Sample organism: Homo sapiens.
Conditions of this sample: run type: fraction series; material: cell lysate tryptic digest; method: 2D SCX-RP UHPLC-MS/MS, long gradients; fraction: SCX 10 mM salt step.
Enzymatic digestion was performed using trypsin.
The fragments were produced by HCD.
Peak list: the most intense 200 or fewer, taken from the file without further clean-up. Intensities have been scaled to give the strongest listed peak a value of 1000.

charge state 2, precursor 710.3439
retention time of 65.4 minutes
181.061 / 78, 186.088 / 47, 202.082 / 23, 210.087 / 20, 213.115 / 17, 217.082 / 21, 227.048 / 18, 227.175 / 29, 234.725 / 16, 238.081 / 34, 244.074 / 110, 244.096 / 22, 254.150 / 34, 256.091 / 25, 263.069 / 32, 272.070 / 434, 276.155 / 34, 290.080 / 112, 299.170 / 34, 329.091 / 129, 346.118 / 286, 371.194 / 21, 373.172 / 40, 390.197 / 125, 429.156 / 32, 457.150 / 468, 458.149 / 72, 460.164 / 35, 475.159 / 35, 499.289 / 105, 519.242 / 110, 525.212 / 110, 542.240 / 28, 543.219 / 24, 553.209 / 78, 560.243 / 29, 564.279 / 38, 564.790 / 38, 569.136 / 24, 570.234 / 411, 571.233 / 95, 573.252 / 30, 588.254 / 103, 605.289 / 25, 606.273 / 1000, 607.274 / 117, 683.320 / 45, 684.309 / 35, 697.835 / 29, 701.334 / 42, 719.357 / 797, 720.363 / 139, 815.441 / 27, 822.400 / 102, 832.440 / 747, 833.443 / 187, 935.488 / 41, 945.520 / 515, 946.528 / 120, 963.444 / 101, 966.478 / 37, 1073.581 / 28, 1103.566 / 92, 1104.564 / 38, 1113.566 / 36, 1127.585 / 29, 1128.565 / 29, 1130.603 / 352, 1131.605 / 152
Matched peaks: 276.155 (y2 +Q[Deamidated]K) | 390.197 (y3 +N) | 519.242 (y4 +E) | 606.273 (y5 +S) | 719.357 (y6 +I) | 832.440 (y7 +L) | 945.520 (y8 +L) | 1073.581 (y9 +Q) | 1130.603 (y10 +G) | 290.080 (b2 +EC[Carbamidomethyl]) | 475.159 (b4 +GQ) | 701.334 (b6 +LL) | 373.172 (y3-NH3) | 1113.566 (y10-NH3) | 272.070 (b2-H2O) | 329.091 (b3-H2O) | 457.150 (b4-H2O) | 570.234 (b5-H2O) | 683.320 (b6-H2O) | 684.309 (b6-NH3) | 186.088 (internal GQ) | 217.082 (internal SE) | 227.175 (internal LL) | 299.170 (internal GQL) | 346.118 (internal C[Carbamidomethyl]GQ) | 460.164 (internal SENQ[Deamidated]) | 571.233 (b5-H2O+i) | 607.274 (y5+i) | 720.363 (y6+i) | 833.443 (y7+i) | 946.528 (y8+i) | 1131.605 (y10+i)
Candidate: EC[Carbamidomethyl]GQLLISENQ[Deamidated]K
How sure: 98%
Modified residues: carbamidomethylation on C2 and deamidation on Q11
Mass error: +1.5 ppm
Cleavages seen: 9 of 11
From protein: PHD finger protein 6 (PHF6, Q8IWS0)
Residues: 27-38
Protein's organism: Homo sapiens
Measured neutral mass: 1418.673 Da